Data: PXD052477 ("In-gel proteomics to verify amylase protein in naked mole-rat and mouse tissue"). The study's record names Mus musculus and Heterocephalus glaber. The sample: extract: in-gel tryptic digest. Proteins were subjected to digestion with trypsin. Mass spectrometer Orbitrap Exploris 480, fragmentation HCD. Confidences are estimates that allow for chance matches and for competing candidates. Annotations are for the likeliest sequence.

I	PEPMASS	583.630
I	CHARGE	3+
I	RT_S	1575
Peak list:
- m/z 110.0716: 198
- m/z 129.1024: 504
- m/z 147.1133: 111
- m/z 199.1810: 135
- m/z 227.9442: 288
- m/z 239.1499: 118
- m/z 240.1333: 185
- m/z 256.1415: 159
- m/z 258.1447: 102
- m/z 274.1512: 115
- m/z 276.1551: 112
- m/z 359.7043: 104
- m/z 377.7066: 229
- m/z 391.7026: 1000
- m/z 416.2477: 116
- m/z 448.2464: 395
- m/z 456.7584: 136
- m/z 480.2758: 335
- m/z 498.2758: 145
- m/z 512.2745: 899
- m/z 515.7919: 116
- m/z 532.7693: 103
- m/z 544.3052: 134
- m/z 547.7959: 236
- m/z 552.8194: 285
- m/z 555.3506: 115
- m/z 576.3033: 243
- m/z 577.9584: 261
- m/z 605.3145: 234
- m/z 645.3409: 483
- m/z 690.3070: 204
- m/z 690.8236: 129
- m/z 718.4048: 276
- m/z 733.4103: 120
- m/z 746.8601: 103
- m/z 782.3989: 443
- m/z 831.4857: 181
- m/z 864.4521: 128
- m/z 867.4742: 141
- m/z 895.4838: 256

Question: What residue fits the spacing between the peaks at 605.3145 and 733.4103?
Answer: Subtraction gives 128.0958, which matches the residue mass of lysine (K) (128.0950).

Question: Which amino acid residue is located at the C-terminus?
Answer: Residue: lysine (K).

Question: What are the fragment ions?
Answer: 147.11: y1, 276.16: y2, 605.31: y5, 733.41: y6, 864.45: y7, 532.77: y9^2, 746.86: y13^2, 129.10: y1-H2O, 258.14: y2-H2O, 239.15: b2-H2O, 240.13: b2-NH3, 577.96: parent-NH3^3

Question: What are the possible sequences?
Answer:
  QKLAEDAEMKSLEEK, very strong, 99%